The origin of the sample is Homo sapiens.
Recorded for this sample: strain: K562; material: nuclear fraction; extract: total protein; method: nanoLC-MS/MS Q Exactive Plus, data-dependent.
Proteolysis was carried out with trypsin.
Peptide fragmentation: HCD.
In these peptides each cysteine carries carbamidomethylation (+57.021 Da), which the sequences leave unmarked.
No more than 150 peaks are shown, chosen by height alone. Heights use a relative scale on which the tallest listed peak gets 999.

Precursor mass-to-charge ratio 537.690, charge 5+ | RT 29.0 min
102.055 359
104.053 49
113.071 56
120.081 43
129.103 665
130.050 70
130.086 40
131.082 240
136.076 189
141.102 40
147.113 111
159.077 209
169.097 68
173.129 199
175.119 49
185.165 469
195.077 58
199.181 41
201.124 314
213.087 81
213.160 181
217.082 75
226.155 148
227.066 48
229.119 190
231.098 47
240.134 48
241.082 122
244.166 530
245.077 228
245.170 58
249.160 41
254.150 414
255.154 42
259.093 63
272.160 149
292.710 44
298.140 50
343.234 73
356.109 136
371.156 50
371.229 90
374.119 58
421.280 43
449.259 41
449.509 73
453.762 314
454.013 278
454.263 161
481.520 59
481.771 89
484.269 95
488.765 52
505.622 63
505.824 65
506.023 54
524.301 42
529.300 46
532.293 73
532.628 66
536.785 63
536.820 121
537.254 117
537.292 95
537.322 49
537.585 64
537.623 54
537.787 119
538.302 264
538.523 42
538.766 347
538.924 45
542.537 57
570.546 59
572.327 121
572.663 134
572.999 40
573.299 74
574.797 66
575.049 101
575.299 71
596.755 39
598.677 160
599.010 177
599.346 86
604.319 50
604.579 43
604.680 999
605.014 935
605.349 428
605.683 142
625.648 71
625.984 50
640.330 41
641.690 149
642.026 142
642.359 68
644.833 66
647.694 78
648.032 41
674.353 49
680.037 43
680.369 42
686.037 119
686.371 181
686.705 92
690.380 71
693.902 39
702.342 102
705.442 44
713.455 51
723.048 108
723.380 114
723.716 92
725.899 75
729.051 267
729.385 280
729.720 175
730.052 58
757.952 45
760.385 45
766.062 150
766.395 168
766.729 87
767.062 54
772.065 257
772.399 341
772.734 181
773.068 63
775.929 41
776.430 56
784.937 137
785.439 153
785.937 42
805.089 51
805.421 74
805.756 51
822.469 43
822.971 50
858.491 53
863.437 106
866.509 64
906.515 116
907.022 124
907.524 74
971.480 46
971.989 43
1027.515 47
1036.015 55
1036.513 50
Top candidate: ASLVEEDEPAEKENSSKKEVKIPK (high)
PTMs: none
Formula: C115H194N30O43
Monoisotopic mass: 2683.3916 Da
Share of listed intensity explained: 49%
Bonds covered: 16 of 23
From protein: CCAAT/enhancer-binding protein zeta (CEBPZ, Q03701)
Measured neutral mass: 2683.414 Da
Peak identities:
ion	m/z
immonium E	102.055
y1-H2O	129.103
y1-NH3	130.086
a2	131.082
y1	147.113
b2	159.077
y2-H2O	226.155
y2	244.166
y2 iso1	245.170
b3-H2O	254.150
b3-H2O iso1	255.154
b3	272.160
y5²⁺	292.710
int(EPA)	298.140
a4	343.234
int(EED-H2O)	356.109
b4	371.229
int(EED)	374.119
y7²⁺	421.280
y15³⁺	572.327
y15³⁺ iso1	572.663
y15³⁺ iso2	572.999
y16³⁺	604.680
y16³⁺ iso1	605.014
y16³⁺ iso2	605.349
y16³⁺ iso3	605.683
y17³⁺	647.694
y17³⁺ iso1	648.032
y18³⁺	686.037
y18³⁺ iso1	686.371
y18³⁺ iso2	686.705
y12²⁺	693.902
y6	713.455
y19³⁺	729.051
y19³⁺ iso1	729.385
y19³⁺ iso2	729.720
y19³⁺ iso3	730.052
y13²⁺	757.952
y20³⁺	772.065
y20³⁺ iso1	772.399
y20³⁺ iso2	772.734
y20³⁺ iso3	773.068
y21³⁺	805.089
y21³⁺ iso1	805.421
y21³⁺ iso2	805.756
y14²⁺	822.469
y14²⁺ iso1	822.971
y16²⁺	906.515
y16²⁺ iso1	907.022
y16²⁺ iso2	907.524